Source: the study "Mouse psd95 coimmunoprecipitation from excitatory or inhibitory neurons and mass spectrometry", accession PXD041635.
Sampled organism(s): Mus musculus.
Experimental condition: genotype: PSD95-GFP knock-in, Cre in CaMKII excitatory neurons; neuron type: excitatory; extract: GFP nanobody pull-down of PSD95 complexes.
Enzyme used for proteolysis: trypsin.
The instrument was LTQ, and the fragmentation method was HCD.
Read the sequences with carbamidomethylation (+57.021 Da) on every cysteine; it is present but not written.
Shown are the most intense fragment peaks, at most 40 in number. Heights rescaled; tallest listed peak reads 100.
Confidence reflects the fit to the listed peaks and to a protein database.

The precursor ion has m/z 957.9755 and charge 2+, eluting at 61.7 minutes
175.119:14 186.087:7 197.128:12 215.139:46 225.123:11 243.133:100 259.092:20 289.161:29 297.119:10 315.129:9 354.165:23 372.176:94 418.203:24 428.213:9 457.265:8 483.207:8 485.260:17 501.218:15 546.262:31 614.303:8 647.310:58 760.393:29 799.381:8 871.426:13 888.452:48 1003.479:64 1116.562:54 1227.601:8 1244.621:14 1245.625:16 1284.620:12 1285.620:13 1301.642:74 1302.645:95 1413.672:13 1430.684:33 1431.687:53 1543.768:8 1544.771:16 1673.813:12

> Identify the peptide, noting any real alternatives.
1. IEELEGQLDQLTQENR 99%

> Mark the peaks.
y1 (175.119) | y2 (289.161) | y3 (418.203) | y4 (546.262) | y5 (647.310) | y6 (760.393) | y7 (888.452) | y8 (1003.479) | y9 (1116.562) | y10 (1244.621) | y11 (1301.642) | y12 (1430.684) | y13 (1543.768) | b2 (243.133) | b3 (372.176) | b4 (485.260) | b5 (614.303) | b7 (799.381) | y7-NH3 (871.426) | y10-NH3 (1227.601) | y11-NH3 (1284.620) | b2-H2O (225.123) | b3-H2O (354.165) | a2 (215.139) | a4 (457.265) | GQ internal (186.087) | EE internal (259.092) | EGQ-H2O internal (297.119) | EGQ internal (315.129) | LEGQ internal (428.213) | EELE internal (501.218) | y10 iso1 (1245.625) | y11-NH3 iso1 (1285.620) | y11 iso1 (1302.645) | y12 iso1 (1431.687)

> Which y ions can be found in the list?
y1, y2, y3, y4, y5, y6, y7, y8, y9, y10, y11, y12 and y13.

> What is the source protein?
IQ motif and SEC7 domain-containing protein 2 (Iqsec2, Q5DU25), residues 44 to 59.